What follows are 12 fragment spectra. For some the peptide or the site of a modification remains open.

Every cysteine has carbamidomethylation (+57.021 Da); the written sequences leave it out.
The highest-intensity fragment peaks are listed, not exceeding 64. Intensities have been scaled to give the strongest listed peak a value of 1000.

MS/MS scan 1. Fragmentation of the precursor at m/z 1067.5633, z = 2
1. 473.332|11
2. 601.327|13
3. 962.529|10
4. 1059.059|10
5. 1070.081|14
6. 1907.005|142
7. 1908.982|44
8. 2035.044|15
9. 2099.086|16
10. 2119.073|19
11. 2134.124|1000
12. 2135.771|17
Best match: VQPIYGGTNEIM[Oxidation]K[hydroxyisobutyryl]ELIAR
Confidence: 0.35
Could also be: other [0.65]
Measured neutral mass: 2133.112 Da
Ions assigned: [(601.327, "b5"), (962.529, "y7"), (1059.059, "prec-NH3^2"), (1907.005, "y16"), (2035.044, "y17"), (2134.124, "prec")]

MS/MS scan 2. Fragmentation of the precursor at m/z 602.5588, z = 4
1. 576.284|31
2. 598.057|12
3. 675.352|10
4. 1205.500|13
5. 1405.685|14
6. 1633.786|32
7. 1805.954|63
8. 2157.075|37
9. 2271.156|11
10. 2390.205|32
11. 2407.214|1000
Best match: HLFGK[hydroxyisobutyryl]EEIHNNVEVVHTYR
Confidence: 0.40
Could also be: other [0.60]
Measured neutral mass: 2406.206 Da
Ions assigned: [(576.284, "y4"), (598.057, "prec-H2O^4"), (675.352, "y5"), (1405.685, "b11"), (1633.786, "b13"), (2157.075, "y17"), (2407.214, "prec")]

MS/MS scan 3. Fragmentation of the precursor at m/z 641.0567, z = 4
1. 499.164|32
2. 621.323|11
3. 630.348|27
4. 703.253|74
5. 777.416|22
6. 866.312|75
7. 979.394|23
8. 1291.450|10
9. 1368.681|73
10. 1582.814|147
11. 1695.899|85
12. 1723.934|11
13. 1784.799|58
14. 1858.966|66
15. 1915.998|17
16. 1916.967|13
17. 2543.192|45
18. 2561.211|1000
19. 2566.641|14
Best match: DHDMFGYIK[hydroxyisobutyryl]LHPEDFPEKEK
Confidence: 0.40
Could also be: other [0.60]
Measured neutral mass: 2560.198 Da
Ions assigned: [(499.164, "b4"), (630.348, "y5"), (703.253, "b6"), (777.416, "y6"), (866.312, "b7"), (979.394, "b8"), (1368.681, "y11"), (1582.814, "y12"), (1695.899, "y13"), (1784.799, "b14"), (1858.966, "y14"), (1915.998, "y15"), (2561.211, "prec")]

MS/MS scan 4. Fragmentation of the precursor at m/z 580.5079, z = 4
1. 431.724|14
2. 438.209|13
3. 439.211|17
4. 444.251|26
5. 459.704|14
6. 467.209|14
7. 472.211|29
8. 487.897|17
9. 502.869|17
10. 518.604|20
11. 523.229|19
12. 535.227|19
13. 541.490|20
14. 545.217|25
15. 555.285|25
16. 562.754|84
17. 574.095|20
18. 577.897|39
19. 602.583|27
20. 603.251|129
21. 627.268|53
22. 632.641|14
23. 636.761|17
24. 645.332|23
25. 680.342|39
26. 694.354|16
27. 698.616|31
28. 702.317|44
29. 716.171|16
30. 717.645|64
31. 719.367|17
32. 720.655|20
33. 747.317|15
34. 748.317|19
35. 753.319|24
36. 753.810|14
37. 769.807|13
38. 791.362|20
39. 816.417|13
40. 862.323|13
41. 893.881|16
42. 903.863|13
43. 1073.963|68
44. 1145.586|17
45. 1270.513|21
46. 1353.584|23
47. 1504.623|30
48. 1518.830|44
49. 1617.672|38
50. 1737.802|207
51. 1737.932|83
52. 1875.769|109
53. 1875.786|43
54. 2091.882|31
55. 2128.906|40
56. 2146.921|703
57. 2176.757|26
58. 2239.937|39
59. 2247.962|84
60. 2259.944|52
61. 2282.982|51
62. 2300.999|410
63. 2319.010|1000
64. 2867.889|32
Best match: ATGK[hydroxyisobutyryl]AYHPHCFTCVMCHR
Confidence: 0.40
Could also be: other [0.60]
Measured neutral mass: 2318.002 Da
Ions assigned: [(444.251, "b4"), (472.211, "y3"), (523.229, "y15^4"), (603.251, "y4"), (702.317, "y5"), (1073.963, "y16^2"), (1270.513, "y9"), (1504.623, "y11"), (1617.672, "b13"), (1875.769, "y14"), (2128.906, "y16-H2O"), (2146.921, "y16"), (2247.962, "y17"), (2319.010, "prec")]

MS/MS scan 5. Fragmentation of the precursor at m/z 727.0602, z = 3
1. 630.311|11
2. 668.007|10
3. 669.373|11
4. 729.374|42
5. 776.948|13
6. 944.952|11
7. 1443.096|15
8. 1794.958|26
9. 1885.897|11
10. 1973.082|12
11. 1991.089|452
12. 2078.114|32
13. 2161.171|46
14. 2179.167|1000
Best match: TSPVNEK[hydroxyisobutyryl]TLHDQLVLAAEK
Confidence: 0.35
Could also be: other [0.65]
Measured neutral mass: 2178.159 Da
Ions assigned: [(669.373, "y12^2"), (1794.958, "y15"), (1973.082, "y17-H2O"), (1991.089, "y17"), (2078.114, "y18"), (2179.167, "prec")]

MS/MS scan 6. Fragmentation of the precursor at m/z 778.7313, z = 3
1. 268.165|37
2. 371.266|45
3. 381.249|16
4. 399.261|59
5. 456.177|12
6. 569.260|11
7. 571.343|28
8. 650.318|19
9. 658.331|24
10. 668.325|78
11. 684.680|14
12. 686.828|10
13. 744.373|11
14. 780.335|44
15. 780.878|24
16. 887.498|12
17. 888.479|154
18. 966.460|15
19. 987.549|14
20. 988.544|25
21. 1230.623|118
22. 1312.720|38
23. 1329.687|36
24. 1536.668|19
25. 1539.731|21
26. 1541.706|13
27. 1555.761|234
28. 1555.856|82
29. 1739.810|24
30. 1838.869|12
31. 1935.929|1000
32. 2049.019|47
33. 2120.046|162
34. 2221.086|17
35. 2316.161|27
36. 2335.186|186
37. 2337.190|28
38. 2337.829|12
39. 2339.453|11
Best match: LTAIPVSAFCDSK[Lactyl]SKPHFEK
Confidence: 0.15
Could also be: LTAIPVSAFCDSKSK[Lactyl]PHFEK [0.15]; other [0.70]
The site of the modification is ambiguous.
Measured neutral mass: 2333.172 Da
Ions assigned (first sequence): [(268.165, "b3-H2O"), (371.266, "a4"), (381.249, "b4-H2O"), (399.261, "b4"), (1739.810, "y14"), (1838.869, "y15"), (1935.929, "y16"), (2049.019, "y17"), (2120.046, "y18"), (2221.086, "y19")]

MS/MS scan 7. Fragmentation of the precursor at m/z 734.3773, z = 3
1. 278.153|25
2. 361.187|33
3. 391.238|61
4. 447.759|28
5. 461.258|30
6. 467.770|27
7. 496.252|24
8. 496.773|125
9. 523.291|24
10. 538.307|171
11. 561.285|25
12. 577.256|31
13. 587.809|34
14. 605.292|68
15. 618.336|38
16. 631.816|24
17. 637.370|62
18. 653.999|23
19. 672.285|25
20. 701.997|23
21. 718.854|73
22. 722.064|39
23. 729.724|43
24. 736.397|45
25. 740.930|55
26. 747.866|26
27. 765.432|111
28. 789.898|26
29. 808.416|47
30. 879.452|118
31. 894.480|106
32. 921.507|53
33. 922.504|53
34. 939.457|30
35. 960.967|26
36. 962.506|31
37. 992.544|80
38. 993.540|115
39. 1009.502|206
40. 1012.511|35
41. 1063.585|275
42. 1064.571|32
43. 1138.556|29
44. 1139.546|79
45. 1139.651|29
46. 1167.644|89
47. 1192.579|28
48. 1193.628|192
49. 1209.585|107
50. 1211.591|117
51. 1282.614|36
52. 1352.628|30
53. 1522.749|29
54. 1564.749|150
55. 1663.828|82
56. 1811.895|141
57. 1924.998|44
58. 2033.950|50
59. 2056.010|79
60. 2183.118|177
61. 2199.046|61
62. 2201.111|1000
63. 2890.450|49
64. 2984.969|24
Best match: LVHDK[hydroxyisobutyryl]ELAAEDEQVFLMK
Confidence: 0.85
Could also be: other [0.15]
Measured neutral mass: 2200.110 Da
Residues the ladder does not order: L1-K5, M17-K18
Ions assigned: [(278.153, "y2"), (391.238, "y3"), (461.258, "b7^2"), (496.252, "y8-H2O^2"), (496.773, "b8^2"), (523.291, "b9-H2O^2"), (538.307, "y4"), (587.809, "b10-H2O^2"), (605.292, "y10^2"), (631.816, "y11-H2O^2"), (637.370, "y5"), (718.854, "b12^2"), (765.432, "y6"), (808.416, "b6"), (894.480, "y7"), (921.507, "b7"), (922.504, "b7 13C"), (962.506, "b16^2"), (992.544, "b8"), (1009.502, "y8"), (1063.585, "b9"), (1138.556, "y9"), (1209.585, "y10"), (1522.749, "y13"), (1564.749, "b13"), (1663.828, "b14"), (2201.111, "prec")]

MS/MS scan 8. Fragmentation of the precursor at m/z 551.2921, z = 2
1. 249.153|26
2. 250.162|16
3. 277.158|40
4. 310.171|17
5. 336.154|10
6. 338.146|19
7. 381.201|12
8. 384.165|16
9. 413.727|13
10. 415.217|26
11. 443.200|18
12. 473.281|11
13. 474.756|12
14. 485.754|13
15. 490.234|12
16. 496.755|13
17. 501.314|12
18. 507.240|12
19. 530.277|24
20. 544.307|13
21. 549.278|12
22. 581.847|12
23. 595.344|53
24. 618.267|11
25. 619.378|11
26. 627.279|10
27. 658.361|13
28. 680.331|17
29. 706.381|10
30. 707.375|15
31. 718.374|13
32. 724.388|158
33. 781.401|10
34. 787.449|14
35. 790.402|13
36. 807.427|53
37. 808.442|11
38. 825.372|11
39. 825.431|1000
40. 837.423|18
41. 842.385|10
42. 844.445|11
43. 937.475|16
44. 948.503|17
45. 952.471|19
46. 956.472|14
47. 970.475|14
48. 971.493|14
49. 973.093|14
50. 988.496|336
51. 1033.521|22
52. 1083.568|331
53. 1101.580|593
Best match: LYTEK[hydroxyisobutyryl]AYK
Confidence: 0.90
Could also be: none close
Measured neutral mass: 1100.570 Da
Residues the ladder does not order: K5-A6, Y7-K8
Ions assigned: [(277.158, "b2"), (310.171, "y2"), (415.217, "int(EK[hydroxyisobutyryl]A)"), (485.754, "y7-H2O^2"), (507.240, "b4"), (595.344, "y4"), (706.381, "y5-H2O"), (724.388, "y5"), (807.427, "y6-H2O"), (825.431, "y6"), (937.475, "b7-H2O"), (970.475, "y7-H2O"), (988.496, "y7"), (1101.580, "prec")]

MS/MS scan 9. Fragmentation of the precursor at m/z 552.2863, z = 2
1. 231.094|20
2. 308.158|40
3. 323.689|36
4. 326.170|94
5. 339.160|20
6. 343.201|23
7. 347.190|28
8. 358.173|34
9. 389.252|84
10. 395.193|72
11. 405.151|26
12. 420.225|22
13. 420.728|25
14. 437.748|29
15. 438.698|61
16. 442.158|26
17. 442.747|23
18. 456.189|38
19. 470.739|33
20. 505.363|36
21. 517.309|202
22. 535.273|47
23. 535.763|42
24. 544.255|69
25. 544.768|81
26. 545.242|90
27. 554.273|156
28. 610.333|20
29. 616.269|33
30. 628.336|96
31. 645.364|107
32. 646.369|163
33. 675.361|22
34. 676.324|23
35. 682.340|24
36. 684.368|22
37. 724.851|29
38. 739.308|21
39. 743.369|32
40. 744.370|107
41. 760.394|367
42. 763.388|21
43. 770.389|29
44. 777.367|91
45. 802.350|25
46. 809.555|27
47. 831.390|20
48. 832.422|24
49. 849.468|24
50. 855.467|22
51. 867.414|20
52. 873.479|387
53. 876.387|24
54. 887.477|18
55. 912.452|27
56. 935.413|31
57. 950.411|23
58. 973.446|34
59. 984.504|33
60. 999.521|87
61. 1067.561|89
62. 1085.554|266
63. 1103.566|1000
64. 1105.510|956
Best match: ETLDQQK[hydroxyisobutyryl]R
Confidence: 0.90
Could also be: none close
Measured neutral mass: 1102.558 Da
Residues the ladder does not order: E1-T2, K7-R8
Ions assigned: [(231.094, "b2"), (326.170, "b3-H2O"), (389.252, "y2"), (517.309, "y3"), (628.336, "y4-NH3"), (645.364, "y4"), (743.369, "y5-NH3"), (760.394, "y5"), (855.467, "y6-H2O"), (873.479, "y6"), (1103.566, "prec")]

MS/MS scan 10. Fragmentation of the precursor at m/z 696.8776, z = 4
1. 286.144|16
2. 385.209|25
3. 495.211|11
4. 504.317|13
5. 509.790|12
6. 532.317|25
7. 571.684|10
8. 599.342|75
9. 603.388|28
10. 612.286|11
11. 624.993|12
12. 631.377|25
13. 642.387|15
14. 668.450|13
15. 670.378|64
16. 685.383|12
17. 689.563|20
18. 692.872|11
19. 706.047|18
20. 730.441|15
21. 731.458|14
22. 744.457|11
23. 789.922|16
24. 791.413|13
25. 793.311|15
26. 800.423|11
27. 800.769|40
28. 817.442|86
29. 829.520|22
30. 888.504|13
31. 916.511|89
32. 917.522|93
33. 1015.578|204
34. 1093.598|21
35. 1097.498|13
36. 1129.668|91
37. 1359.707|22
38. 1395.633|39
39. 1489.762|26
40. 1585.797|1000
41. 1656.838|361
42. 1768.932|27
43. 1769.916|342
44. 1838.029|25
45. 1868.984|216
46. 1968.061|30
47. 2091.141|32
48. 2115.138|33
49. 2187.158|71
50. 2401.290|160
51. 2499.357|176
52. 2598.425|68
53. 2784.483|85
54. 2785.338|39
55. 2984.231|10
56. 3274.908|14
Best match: GEVVK[hydroxyisobutyryl]AFVVLAPEFLSHDRDQLTK
Confidence: 0.40
Could also be: other [0.60]
Measured neutral mass: 2783.481 Da
Ions assigned: [(286.144, "b3"), (385.209, "b4"), (532.317, "int(VK[hydroxyisobutyryl]AF)"), (599.342, "b5"), (642.387, "a6"), (670.378, "b6"), (800.423, "b7-NH3"), (800.769, "y20^3"), (817.442, "b7"), (916.511, "b8"), (917.522, "b8 13C"), (1015.578, "b9"), (1093.598, "y19^2"), (1359.707, "y11"), (1585.797, "y13"), (1656.838, "y14"), (1769.916, "y15"), (1868.984, "y16"), (1968.061, "y17"), (2115.138, "y18"), (2499.357, "y21"), (2598.425, "y22"), (2784.483, "prec")]

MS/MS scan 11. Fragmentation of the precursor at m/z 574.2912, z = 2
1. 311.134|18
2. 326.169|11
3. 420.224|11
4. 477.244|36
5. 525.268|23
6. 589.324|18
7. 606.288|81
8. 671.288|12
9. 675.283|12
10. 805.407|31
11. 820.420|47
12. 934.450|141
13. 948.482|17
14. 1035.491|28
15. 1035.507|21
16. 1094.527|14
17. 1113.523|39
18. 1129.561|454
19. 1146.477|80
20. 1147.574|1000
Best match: QAQK[hydroxyisobutyryl]EGWSK
Confidence: 0.40
Could also be: other [0.60]
Measured neutral mass: 1146.568 Da
Ions assigned: [(311.134, "b3-NH3"), (420.224, "y3"), (477.244, "y4"), (525.268, "b4-NH3"), (606.288, "y5"), (820.420, "y6"), (948.482, "y7"), (1147.574, "prec")]

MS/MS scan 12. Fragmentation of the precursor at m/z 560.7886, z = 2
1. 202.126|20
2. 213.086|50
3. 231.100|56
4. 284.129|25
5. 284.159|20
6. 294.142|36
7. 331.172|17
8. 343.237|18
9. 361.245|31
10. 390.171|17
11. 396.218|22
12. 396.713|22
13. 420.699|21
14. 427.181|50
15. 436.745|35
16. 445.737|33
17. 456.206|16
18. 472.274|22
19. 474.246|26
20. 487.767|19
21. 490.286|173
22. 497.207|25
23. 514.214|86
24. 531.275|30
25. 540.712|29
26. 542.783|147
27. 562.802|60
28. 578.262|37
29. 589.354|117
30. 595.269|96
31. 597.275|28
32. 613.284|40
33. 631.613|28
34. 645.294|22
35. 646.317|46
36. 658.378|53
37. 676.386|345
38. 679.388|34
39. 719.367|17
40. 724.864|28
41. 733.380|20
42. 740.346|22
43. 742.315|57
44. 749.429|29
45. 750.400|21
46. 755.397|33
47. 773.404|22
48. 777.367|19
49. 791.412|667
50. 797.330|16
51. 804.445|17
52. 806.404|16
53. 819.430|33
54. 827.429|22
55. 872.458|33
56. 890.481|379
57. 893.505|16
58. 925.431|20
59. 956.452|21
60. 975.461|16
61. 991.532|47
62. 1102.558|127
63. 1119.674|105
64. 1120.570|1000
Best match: ETVDSVEK[hydroxyisobutyryl]K
Confidence: 0.90
Could also be: none close
Measured neutral mass: 1119.563 Da
Residues the ladder does not order: K8-K9
Ions assigned: [(213.086, "b2-H2O"), (231.100, "b2"), (361.245, "y2"), (427.181, "b4-H2O"), (436.745, "y7-H2O^2"), (445.737, "y7^2"), (472.274, "y3-H2O"), (490.286, "y3"), (514.214, "b5-H2O"), (589.354, "y4"), (613.284, "b6-H2O"), (658.378, "y5-H2O"), (676.386, "y5"), (742.315, "b7-H2O"), (773.404, "y6-H2O"), (791.412, "y6"), (872.458, "y7-H2O"), (890.481, "y7"), (956.452, "b8-H2O"), (991.532, "y8"), (1120.570, "prec")]

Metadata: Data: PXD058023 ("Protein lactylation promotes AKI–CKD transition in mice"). Origin (species): Mus musculus. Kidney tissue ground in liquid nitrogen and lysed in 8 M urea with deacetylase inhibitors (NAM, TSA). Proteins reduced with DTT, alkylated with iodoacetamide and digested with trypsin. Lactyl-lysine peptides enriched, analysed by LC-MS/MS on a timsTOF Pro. Enzyme used for proteolysis: trypsin. What were the spectra measured on? timsTOF Pro. These are deconvoluted peaks, so an ion of higher charge, the precursor included, can appear at its 1+ m/z.